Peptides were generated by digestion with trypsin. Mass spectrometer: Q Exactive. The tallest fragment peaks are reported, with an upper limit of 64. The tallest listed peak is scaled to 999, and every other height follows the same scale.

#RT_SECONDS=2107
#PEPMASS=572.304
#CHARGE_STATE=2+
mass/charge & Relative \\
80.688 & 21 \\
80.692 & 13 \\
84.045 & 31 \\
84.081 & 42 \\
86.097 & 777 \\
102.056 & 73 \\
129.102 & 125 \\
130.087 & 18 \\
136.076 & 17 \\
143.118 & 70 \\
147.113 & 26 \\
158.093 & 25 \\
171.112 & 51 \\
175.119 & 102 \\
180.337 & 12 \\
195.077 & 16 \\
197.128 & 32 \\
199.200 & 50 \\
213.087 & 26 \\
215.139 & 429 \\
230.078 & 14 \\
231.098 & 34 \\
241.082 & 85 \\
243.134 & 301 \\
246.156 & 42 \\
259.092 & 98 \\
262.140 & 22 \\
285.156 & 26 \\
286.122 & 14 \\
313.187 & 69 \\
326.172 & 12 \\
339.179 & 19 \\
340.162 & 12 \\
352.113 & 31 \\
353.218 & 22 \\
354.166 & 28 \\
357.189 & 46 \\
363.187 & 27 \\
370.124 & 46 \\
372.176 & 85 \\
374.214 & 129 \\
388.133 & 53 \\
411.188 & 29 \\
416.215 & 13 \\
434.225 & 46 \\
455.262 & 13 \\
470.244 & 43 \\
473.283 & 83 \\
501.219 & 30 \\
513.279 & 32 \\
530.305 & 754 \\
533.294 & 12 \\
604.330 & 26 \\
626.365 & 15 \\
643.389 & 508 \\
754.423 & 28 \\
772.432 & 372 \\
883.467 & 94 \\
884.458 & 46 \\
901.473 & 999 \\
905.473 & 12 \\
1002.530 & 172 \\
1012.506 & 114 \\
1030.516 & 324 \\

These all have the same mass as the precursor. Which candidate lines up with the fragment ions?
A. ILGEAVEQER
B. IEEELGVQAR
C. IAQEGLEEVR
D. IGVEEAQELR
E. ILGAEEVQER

Option B: IEEELGVQAR.

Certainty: 99%
Annotated peaks: 84.05 -> E-18 immonium, 86.10 -> L/I immonium, 102.06 -> E immonium, 158.09 -> y1-17, 175.12 -> y1, 215.14 -> a2, 231.10 -> EE-28 internal, 241.08 -> EE-18 internal, 243.13 -> b2, 246.16 -> y2, 259.09 -> EE internal, 285.16 -> GVQ internal, 354.17 -> b3-18, 357.19 -> y3-17, 370.12 -> EEE-18 internal, 372.18 -> b3, 374.21 -> y3, 388.13 -> EEE internal, 473.28 -> y4, 501.22 -> b4, 513.28 -> y5-17, 530.31 -> y5, 626.37 -> y6-17, 643.39 -> y6, 754.42 -> y7-18, 772.43 -> y7, 883.47 -> y8-18, 901.47 -> y8, 1012.51 -> y9-18, 1030.52 -> y9
Apparently also in the isolation window: VADNPSKPGMLAVATDK, 3+, precursor 571.97. Ions: 147.11 -> y1, 171.11 -> b2, 262.14 -> y2, 363.19 -> y3, 434.23 -> y4, 533.29 -> y5, 604.33 -> y6, 905.47 -> y9, 1002.53 -> y10